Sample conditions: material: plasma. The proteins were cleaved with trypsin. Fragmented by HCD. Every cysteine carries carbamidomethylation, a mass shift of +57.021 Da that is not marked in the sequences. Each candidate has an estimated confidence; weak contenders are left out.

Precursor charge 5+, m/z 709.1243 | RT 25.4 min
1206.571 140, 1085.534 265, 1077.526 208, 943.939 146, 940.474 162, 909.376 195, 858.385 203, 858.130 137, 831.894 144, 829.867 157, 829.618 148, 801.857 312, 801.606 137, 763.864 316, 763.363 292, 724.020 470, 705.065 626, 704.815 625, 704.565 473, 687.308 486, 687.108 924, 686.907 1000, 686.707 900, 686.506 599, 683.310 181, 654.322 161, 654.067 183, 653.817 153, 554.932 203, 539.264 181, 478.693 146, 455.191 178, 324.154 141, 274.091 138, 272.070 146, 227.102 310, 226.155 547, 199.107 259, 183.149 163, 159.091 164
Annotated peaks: 183.149 a_2; 539.264 y_8^2; 554.932 y_13^3; 686.506 y_29^5; 686.707 y_29^5 iso1; 686.907 y_29^5 iso2; 687.108 y_29^5 iso3; 724.020 y_18^3; 763.363 y_12^2; 763.864 y_12^2 iso1; 831.894 y_13^2; 940.474 y_7; 1077.526 y_8; 1085.534 y_18^2; 1206.571 y_9
First choice: LPECEADDGCPKPPEIAHGYVEHSVRYQCK - 60%
Precursor neutral mass: 3540.585 Da